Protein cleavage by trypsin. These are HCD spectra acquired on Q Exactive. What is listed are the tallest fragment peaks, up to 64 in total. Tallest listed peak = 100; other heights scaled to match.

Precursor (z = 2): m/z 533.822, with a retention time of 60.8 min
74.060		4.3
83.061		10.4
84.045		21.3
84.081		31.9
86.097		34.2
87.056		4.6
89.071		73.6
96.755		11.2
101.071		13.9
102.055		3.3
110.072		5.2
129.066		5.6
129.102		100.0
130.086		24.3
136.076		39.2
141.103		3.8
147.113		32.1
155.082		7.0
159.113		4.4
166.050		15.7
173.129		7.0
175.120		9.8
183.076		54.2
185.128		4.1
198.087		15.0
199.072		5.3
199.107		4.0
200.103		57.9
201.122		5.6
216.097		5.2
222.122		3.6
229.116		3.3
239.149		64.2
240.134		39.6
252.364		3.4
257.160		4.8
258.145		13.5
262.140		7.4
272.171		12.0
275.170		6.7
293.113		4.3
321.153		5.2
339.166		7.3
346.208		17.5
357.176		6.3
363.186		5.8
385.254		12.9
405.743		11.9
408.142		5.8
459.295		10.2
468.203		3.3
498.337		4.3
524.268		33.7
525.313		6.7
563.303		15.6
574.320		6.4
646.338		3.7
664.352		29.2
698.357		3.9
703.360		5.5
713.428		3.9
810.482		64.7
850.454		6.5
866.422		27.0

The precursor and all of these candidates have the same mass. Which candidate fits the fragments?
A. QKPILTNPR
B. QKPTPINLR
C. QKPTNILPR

Choice C, QKPTNILPR. The matched b and y ions number 6 for A, 5 for B and 8 for C.

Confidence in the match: 99%
Annotation:
y1 175.120
y2 272.171
y3 385.254
y4 498.337
y6 713.428
y7 810.482
y7²⁺ 405.743
b2 257.160
b2-H2O 239.149
b2-NH3 240.134
a1 101.071
precursor-NH3²⁺ 525.313
Imm-T 74.060
Imm-Q-NH3 84.045
Imm-K-NH3 84.081
Imm-L/I 86.097
Imm-N 87.056
Probable second peptide in the scan: QSSVTSLTDK (2+), giving y1 147.113, b2 216.097, y2 262.140, y3 363.186, y5 563.303, y6 664.352, b7 703.360, y8 850.454